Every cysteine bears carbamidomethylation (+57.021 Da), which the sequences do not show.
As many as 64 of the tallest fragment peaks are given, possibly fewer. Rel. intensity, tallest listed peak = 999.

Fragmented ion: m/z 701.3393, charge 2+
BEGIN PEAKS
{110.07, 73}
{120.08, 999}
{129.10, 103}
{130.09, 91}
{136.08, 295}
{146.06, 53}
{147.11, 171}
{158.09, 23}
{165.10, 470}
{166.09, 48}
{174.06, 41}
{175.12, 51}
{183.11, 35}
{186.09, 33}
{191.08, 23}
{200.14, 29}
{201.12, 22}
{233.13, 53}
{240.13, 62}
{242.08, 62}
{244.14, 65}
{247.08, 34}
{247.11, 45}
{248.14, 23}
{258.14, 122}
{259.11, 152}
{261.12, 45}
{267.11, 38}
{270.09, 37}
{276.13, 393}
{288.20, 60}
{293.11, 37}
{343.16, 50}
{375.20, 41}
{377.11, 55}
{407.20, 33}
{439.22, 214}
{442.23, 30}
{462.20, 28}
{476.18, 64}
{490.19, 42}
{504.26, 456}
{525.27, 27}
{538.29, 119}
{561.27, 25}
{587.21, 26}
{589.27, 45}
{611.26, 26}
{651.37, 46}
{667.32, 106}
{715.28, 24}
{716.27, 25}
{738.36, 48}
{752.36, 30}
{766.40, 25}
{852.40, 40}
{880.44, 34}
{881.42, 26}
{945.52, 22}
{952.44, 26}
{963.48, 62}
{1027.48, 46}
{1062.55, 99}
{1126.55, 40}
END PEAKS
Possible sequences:
1. FQVM[Oxidation]NDIVYEK [99%]
Modifications: oxidation on M4 | Calculated monoisotopic mass: 1400.6646 Da | Error: -0.4 ppm | Cleavages seen: 8 of 10 | Order not shown by the fragments: F1-Q2, Y9-E10
Peak labels:
120.08,immonium F
276.13,b2
136.08,immonium Y
439.22,y3
147.11,y1
259.11,b2-NH3
258.14,y2-H2O
538.29,y4
129.10,y1-H2O
1062.55,y9-CH4SO
130.09,y1-NH3
476.18,int(VM[Oxidation]ND)
963.48,y8-CH4SO
377.11,int(M[Oxidation]ND)
343.16,int(NDI)
651.37,y5
1027.48,y8
247.11,int(VM[Oxidation])
490.19,int(M[Oxidation]NDI)
375.20,b3
293.11,int(YE)
880.44,y7
442.23,int(NDIV)
766.40,y6
248.14,a2

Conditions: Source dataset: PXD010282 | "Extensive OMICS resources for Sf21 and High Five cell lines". Organisms in this study: Spodoptera frugiperda and Trichoplusia ni. Proteogenomic resource study building genome assemblies and gene predictions for the insect cell lines Sf21 (Spodoptera frugiperda) and High Five (Trichoplusia ni). Deep proteomes of each cell line were acquired to validate predicted genes; there is no experimental treatment. The peptides come from proteins digested with trypsin. Where isotope peaks gave a fragment's charge, it was converted to its singly charged m/z.